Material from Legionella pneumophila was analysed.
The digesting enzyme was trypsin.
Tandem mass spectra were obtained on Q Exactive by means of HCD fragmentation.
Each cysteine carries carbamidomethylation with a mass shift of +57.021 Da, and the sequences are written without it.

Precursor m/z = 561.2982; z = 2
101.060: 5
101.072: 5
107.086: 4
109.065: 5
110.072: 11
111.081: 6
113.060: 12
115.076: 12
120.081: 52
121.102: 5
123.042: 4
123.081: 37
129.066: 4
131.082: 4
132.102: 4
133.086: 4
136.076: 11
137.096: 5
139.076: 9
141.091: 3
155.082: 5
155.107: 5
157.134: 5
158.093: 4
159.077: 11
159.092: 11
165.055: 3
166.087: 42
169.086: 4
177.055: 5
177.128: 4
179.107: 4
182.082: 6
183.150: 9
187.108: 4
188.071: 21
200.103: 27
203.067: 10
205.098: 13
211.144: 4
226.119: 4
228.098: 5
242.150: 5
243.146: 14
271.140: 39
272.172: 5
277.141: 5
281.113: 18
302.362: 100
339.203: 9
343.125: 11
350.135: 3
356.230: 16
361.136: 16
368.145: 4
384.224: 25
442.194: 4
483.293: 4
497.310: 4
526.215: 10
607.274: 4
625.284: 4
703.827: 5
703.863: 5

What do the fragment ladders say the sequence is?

Precursor at m/z 561.2982 and 2+, hence neutral mass 1120.582 Da.

y ions read from the C-terminal end; the starting point is water plus a proton (19.018):
y1 166.087: +147.069 = F
y2 281.113: +115.026 = D
y3 368.145: +87.032 = S
y5 526.215: +158.070 = a gap that could be A + S, or G + T
y6 625.284: +99.069 = V
Mass difference, last y ion to MH+: 496.31 = residues not identified by this step

For the b series, read from the N-terminus and start from a proton (1.007):
b? 129.066: +128.059 = a gap that could be Q, or A + G
b? 200.103: +71.037 = A
b? 271.140: +71.037 = A
b? 384.224: +113.084 = L/I
b? 497.310: +113.086 = L/I

These singly charged ions give only part of the sequence: [128.059 Da]AALLV[158.070 Da]SDF. L = Leu or Ile.

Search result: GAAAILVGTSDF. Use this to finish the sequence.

Gap 128.059 -> GA (128.059)
Gap 158.070 -> GT (158.069)
The peptide's calculated mass is 1120.576 Da.

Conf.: confident
Annotation:
166.09  y1
281.11  y2
368.15  y3
526.22  y5
625.28  y6
129.07  b2
200.10  b3
271.14  b4
384.22  b5
497.31  b6
350.14  y3-18
607.27  y6-18
101.07  a2
243.15  a4
356.23  a5
361.14  internal-GTSD
120.08  imm. F